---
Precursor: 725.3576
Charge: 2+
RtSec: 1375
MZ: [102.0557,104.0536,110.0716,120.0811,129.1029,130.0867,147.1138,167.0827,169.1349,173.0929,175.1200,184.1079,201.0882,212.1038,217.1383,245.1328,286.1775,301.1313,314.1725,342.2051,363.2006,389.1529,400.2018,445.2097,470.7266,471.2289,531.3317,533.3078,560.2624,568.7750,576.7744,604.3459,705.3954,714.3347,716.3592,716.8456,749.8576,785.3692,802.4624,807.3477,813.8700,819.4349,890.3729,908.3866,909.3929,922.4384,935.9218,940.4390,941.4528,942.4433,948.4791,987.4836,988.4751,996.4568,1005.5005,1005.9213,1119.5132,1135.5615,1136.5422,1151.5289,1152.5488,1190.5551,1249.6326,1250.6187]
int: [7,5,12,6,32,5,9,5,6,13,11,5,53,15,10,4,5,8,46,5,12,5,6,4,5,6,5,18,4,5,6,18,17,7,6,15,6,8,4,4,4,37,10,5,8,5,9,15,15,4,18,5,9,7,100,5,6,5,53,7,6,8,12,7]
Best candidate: AEIMGENTAGLSTR
Reliability: firm, 99%
Modifications: none; Molecular formula: C58H100N18O23S; Theoretical neutral mass: 1448.6929 Da; Precursor mass error: +5.3 ppm; Protein: L-threonine dehydrogenase (C3Y92_00550, A0A4P6HFU0); Protein positions: 308-321; Precursor neutral mass: 1448.701 Da; Residues whose order the peaks leave open: A1-E2, G10-L11, S12-T13
Labelled peaks:
1005.5005 → y10+
201.0882 → b2+
1136.5422 → y11+
314.1725 → b3+
819.4349 → y8+
533.3078 → y5+
948.4791 → y9+
604.3459 → y6+
705.3954 → y7+
716.8456 → p-NH3++
173.0929 → a2+
1249.6326 → y12+
363.2006 → y3+
175.1200 → y1+
217.1383 → internal-IM-CO
988.4751 → y10-NH3+
102.0557 → imm. E
1119.5132 → y11-NH3+
716.3592 → p-H2O++
286.1775 → a3+
568.7750 → y11++
104.0536 → imm. M
987.4836 → y10-H2O+
445.2097 → b4+
245.1328 → internal-IM
560.2624 → y11-NH3++

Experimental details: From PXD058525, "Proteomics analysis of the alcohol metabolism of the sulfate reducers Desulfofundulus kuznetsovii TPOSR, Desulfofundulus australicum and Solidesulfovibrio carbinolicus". Recorded for this sample: material: cells; genotype: wild type; treatment: electron donor: methanol; dose: 20 mM; medium: sulfate basal medium with cobalt and vitamin B12; time: mid-exponential phase. Proteolysis: trypsin. The mass spectrometer used was Orbitrap Exploris 480, with HCD as the fragmentation method.